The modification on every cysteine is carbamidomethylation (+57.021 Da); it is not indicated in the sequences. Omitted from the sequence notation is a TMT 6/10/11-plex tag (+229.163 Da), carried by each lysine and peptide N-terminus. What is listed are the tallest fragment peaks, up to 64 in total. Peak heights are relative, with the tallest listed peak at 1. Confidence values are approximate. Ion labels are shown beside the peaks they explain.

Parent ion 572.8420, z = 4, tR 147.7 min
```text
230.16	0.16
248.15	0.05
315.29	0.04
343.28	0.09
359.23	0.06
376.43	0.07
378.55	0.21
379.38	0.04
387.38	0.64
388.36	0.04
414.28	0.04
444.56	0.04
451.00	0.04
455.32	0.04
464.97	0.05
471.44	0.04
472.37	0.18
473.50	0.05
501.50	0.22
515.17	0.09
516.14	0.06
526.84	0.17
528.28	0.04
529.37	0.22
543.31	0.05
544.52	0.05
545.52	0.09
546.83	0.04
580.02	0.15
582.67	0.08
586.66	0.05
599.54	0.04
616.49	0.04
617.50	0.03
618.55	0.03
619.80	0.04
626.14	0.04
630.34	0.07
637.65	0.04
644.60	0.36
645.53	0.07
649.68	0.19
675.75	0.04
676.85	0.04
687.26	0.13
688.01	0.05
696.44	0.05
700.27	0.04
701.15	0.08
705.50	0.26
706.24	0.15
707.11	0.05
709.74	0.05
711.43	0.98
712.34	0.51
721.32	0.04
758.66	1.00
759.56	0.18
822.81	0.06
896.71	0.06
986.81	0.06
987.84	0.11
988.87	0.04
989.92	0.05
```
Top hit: not identified

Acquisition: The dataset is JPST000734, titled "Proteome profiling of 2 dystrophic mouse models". Origin (species): Mus musculus. Sample conditions: strain: C57BL/6 background; material: tibialis anterior muscle; health: mixed: healthy and Duchenne muscular dystrophy models; time: 16 weeks of age; multiplexed genotypes: wild type, mdx, mdx52 (3 mice each). The proteins were cleaved with trypsin. Instrument and fragmentation method: Q Exactive, CID. Fragment m/z values are accurate only to about 0.5.